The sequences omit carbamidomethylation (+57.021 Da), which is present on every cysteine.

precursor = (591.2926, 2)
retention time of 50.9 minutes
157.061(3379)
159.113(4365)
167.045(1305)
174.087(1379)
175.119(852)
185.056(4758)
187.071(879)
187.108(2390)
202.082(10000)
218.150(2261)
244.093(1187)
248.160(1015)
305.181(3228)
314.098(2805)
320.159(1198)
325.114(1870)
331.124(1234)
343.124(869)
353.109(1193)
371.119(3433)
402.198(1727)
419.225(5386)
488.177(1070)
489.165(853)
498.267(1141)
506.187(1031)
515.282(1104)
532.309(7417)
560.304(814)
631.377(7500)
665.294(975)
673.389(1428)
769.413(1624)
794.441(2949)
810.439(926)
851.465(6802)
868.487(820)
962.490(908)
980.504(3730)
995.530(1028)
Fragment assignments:
b2 202.082
y6 631.377
y5 532.309
y8 851.465
y4 419.225
b2-NH3 185.056
y9 980.504
b4-NH3 371.119
y3 305.181
y7 794.441
b3-NH3 314.098
y4-NH3 402.198
a2 174.087
b3 331.124
internal-GYV 320.159
internal-NE 244.093
y5-NH3 515.282
y2 248.160
y9-H2O 962.490
internal-EG 187.071
Suggested sequence: SNEGYVLNGTK (99%)
Modifications: none; Chemical formula: C50H80N14O19; Monoisotopic mass: 1180.5724 Da; Error: -1.5 ppm; Bond coverage: 8 of 10; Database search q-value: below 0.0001; Organism: Ruegeria pomeroyi; Order not shown by the fragments: S1-N2, T10-K11

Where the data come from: The study's record names Alteromonas macleodii and Ruegeria pomeroyi DSS-3. Sample details: strain: DSS-3; material: cells; medium: acetate. The sample was digested using trypsin. What were the spectra measured on? Orbitrap Fusion.